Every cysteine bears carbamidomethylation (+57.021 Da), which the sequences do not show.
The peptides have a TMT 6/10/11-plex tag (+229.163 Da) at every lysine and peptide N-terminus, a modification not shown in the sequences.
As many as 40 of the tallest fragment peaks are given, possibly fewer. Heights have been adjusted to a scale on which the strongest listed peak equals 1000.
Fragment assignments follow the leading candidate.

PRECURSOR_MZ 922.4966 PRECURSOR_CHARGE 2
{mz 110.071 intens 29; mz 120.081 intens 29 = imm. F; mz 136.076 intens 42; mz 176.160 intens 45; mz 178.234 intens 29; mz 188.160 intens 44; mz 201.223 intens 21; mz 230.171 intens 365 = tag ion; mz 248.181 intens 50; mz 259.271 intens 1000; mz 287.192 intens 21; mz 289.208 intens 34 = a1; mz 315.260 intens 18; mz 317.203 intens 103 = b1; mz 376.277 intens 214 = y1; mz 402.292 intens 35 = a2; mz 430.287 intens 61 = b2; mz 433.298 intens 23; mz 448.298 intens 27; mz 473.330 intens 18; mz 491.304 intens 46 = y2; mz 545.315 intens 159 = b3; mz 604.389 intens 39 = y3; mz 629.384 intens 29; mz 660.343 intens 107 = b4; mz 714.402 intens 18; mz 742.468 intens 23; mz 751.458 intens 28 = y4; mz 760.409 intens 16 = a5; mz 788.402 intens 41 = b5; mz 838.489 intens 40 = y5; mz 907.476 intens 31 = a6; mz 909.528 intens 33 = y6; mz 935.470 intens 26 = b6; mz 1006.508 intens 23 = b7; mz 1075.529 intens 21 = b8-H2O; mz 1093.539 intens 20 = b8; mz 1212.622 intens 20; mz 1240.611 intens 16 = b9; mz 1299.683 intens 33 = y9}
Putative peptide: SLN(deam)N(deam)QFASFIDK
Certainty: near certain
Modifications: deamidation on N3 and deamidation on N4; Chemical formula: C78[13C]8H132N16[15N]2O26; Precursor error: +0.9 ppm; Intensity explained: 51%; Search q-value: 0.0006; Observed mass: 1842.979 Da; Order not shown by the fragments: none

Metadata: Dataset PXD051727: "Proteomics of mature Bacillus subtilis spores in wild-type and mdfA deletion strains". Sample from Bacillus subtilis PY79. Sample conditions: strain: PY79; material: mature spores; extract: high pH reversed-phase peptide fraction; fraction: 4. Peptides were generated by digestion with trypsin. The mass spectrometer was Orbitrap Fusion.